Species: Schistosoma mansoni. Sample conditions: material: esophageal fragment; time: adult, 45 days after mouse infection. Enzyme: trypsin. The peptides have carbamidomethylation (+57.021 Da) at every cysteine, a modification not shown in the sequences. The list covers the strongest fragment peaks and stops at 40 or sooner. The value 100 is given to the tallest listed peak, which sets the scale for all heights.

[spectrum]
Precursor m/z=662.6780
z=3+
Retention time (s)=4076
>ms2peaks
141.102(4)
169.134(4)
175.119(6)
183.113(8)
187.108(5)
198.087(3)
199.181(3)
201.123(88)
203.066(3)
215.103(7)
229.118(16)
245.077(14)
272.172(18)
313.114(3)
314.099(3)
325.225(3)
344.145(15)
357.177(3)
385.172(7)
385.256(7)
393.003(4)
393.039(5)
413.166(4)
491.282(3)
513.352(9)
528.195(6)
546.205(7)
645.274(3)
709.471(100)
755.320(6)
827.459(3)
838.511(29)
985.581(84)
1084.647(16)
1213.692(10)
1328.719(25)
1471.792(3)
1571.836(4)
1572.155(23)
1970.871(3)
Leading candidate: DLQSDVDEVFEPVKIPR
Posterior probability: 0.99
Formula: C88H140N22O30 | Theoretical neutral mass: 1985.0106 Da | Error: +0.8 ppm | Share of listed intensity explained: 82% | Backbone bonds with an ion: 12 of 16 | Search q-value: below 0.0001 | Stretches of unproven order: D1-L2, S4-V6, P12-V13
Peaks accounted for:
- 175.12: y1+
- 187.11: internal DV-CO
- 201.12: a2+
- 203.07: internal SD
- 215.10: internal DV
- 229.12: b2+
- 245.08: internal DE
- 272.17: y2+
- 325.23: internal PVK
- 344.15: internal VDE
- 357.18: b3+
- 385.26: y3+
- 513.35: y4+
- 709.47: y6+
- 755.32: b7-H2O+
- 838.51: y7+
- 985.58: y8+
- 1084.65: y9+
- 1213.69: y10+
- 1328.72: y11+